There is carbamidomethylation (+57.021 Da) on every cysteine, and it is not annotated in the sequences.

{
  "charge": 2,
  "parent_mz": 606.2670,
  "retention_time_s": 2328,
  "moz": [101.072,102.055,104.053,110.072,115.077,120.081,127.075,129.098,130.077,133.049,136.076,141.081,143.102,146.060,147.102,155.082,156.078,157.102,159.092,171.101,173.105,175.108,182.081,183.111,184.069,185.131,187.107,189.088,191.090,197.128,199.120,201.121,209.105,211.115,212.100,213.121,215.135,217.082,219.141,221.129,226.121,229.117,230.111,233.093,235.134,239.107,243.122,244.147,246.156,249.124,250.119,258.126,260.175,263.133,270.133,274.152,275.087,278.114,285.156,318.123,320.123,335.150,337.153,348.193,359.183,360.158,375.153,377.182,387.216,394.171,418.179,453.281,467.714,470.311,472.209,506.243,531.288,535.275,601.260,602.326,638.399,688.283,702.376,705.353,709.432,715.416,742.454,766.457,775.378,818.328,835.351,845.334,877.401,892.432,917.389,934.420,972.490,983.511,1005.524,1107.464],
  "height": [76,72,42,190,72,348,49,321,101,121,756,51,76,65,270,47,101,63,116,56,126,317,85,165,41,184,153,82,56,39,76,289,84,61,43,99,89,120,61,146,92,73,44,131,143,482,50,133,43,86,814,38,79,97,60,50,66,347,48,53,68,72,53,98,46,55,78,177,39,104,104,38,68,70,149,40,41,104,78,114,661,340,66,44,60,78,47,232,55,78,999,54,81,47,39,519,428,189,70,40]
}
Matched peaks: y2 +CR 335.150, y3 +H 472.209, y5 +SE 688.283, y6 +F 835.351, y6++ 418.179, y7 +V 934.420, y7++ 467.714, b2 +NY 278.114, b3 +V 377.182, y2-NH3 318.123, y6-NH3 818.328, y7-NH3 917.389, b3-NH3 360.158, b4-H2O 506.243, a2 250.119, imm(E) 102.055, imm(H) 110.072, imm(F) 120.081, imm(Y) 136.076
First choice: NYVFSEHCR, probability 99%
Modified residues: only the fixed ones; Theoretical neutral mass: 1210.5189 Da; Precursor mass error: +0.4 ppm; Bonds covered: 5 of 8; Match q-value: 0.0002; Source protein: Mucin-5B (MUC5B, Q9HC84); Taxon: Homo sapiens; Neutral mass: 1210.519 Da; Specificity: one end was not made by the enzyme; Residues the ladder does not order: N1-Y2, S5-E6, C8-R9

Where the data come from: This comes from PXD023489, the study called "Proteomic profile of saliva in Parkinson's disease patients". Sample: Homo sapiens. The study asks whether the salivary proteome differs between Parkinson's disease patients and age- and sex-matched healthy controls, as a potential source of biomarkers. Saliva from 24 patients and 15 controls was analysed by label-free LC-MS/MS, and upstream regulators were predicted. Sample conditions: material: saliva. Digested with trypsin. Data were collected on Q Exactive.